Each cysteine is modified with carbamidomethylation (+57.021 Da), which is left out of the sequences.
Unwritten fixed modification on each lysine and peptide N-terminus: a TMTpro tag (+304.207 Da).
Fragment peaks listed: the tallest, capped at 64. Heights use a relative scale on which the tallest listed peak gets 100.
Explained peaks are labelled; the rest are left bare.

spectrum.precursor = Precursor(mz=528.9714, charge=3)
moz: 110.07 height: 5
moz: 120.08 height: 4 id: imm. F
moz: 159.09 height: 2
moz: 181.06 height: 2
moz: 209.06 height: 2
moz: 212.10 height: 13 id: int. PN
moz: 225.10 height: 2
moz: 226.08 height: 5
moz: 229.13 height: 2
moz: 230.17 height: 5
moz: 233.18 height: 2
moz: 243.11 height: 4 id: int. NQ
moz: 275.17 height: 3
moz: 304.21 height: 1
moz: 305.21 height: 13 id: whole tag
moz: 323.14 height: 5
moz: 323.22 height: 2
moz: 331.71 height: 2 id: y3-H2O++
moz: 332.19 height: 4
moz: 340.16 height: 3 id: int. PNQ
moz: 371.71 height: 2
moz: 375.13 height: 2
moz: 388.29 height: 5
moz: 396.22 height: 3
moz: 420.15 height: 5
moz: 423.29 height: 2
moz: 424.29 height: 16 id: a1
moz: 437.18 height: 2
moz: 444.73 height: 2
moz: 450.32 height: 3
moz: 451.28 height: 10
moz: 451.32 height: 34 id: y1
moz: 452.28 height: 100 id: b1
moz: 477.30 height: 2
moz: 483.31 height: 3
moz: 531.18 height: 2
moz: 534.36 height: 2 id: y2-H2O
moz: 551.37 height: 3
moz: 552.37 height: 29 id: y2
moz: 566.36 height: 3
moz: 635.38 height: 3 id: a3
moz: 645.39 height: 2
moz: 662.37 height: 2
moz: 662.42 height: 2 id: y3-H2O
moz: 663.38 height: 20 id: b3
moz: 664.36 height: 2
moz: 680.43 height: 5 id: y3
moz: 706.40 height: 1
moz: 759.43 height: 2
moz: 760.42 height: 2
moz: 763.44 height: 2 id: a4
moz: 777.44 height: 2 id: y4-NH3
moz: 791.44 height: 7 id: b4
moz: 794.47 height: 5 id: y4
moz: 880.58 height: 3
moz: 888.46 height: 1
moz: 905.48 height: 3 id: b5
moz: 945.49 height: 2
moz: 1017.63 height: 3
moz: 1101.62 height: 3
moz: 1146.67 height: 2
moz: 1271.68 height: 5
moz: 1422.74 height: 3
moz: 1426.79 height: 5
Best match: FPNQNQTK
Confidence: high, 99%
Modified residues: only the fixed ones
Formula: C58[13C]14H115N15[15N]4O20
Theoretical neutral mass: 1583.8917 Da
Mass error: +0.4 ppm
Bonds covered: 6 of 7
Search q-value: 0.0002
Protein match: Cytochrome c oxidase subunit 6B1 (Cox6b1, A6JA04)
Residues: 21-28
Precursor neutral mass: 1583.892 Da
Residues whose order the peaks leave open: P2-N3

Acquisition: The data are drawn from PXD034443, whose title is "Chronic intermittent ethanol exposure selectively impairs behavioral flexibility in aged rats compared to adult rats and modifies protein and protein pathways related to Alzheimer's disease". The sample originates from Rattus norvegicus. Conditions of this sample: material: hippocampus; time: young adult (8 weeks old at start); tmt mix: ethanol gavage and water gavage rats; fraction: 12. Cleaved with trypsin. The mass spectrometer was Q Exactive HF.